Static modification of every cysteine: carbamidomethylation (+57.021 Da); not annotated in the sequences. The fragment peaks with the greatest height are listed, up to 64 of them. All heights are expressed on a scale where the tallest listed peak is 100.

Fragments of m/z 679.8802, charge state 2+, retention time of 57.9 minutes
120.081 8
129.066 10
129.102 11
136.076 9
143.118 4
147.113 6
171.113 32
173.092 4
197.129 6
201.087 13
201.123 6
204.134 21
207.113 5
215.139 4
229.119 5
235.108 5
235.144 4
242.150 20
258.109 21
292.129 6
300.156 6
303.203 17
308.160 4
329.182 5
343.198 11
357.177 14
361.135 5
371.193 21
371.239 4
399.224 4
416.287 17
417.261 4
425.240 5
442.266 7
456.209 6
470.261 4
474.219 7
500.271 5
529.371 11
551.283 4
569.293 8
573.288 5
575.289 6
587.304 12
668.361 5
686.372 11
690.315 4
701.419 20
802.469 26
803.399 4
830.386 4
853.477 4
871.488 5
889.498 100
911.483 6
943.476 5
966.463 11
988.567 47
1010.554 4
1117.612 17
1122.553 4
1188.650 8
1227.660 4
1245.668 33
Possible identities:
1. IGAEVSTGDILVGK (confidence 99%)
Modifications: none
Molecular formula: C59H103N15O21
Theoretical neutral mass: 1357.7453 Da
Share of listed intensity explained: 76%
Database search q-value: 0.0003
Measured neutral mass: 1357.746 Da
Annotated peaks: 147.113 (y1), 204.134 (y2), 303.203 (y3), 416.287 (y4), 529.371 (y5), 701.419 (y7), 802.469 (y8), 889.498 (y9), 988.567 (y10), 1117.612 (y11), 1188.650 (y12), 1245.668 (y13), 171.113 (b2), 242.150 (b3), 371.193 (b4), 470.261 (b5), 830.386 (b9), 943.476 (b10), 129.102 (y1-H2O), 871.488 (y9-H2O), 1227.660 (y13-H2O), 143.118 (a2), 343.198 (a4), 442.266 (a5), 129.066 (int. GA), 173.092 (int. AE-CO), 201.087 (int. AE), 201.123 (int. EV-CO), 229.119 (int. EV), 258.109 (int. GAE), 300.156 (int. AEV), 357.177 (int. GAEV), 361.135 (int. STGD), 399.224 (int. GDIL)

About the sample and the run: Proteolytic enzyme: trypsin. Source instrument: Orbitrap Exploris 480.